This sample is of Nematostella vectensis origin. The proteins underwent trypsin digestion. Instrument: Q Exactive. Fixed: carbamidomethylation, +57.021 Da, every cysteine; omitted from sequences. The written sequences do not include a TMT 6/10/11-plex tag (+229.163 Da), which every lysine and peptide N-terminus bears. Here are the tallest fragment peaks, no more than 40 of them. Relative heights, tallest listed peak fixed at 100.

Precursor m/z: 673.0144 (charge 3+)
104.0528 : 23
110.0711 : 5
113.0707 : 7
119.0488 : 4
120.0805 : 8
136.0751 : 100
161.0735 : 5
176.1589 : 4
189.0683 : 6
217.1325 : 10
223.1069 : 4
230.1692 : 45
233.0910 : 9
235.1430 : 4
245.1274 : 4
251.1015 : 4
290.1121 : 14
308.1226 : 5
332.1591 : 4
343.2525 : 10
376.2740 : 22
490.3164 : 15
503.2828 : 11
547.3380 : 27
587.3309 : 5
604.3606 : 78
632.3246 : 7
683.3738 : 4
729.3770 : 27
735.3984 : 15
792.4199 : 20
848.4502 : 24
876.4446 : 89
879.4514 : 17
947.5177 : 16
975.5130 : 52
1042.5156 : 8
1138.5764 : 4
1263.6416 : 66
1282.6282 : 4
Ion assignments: {"y1 +K": 376.27, "y2 +N": 490.32, "y3 +G": 547.34, "y4 +G": 604.36, "y5 +M": 735.40, "y6 +G": 792.42, "y7 +S": 879.45, "y8 +Y": 1042.52, "b1 +L": 343.25, "b2 +C": 503.28, "b3 +E": 632.32, "b4 +P": 729.38, "b5 +F": 876.44, "b6 +V": 975.51, "b7 +Y": 1138.58, "b9 +SG": 1282.63, "y4-NH3": 587.33, "a5": 848.45, "a6": 947.52, "internal-GM-CO": 161.07, "internal-GM": 189.07, "internal-PF-CO": 217.13, "internal-YS-CO": 223.11, "internal-YS-H2O": 233.09, "internal-PF": 245.13, "internal-YS": 251.10, "internal-YSG-H2O": 290.11, "internal-YSG": 308.12, "immonium M": 104.05, "immonium F": 120.08, "immonium Y": 136.08, "whole tag": 230.17}
Proposed peptides:
1. LCEPFVYSGMGGNK (secure)
Mods: only the fixed ones
Formula: C84[13C]8H143N19[15N]2O25S2
Theoretical neutral mass: 2016.0214 Da
Precursor error: -0.0 ppm
Share of listed intensity explained: 88%
Bonds covered: 13 of 13
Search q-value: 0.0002
Protein match: BPTI/Kunitz inhibitor domain-containing protein (NEMVEDRAFT_v1g49454, A7SCV2)
Measured neutral mass: 2016.021 Da
Residues whose order the peaks leave open: none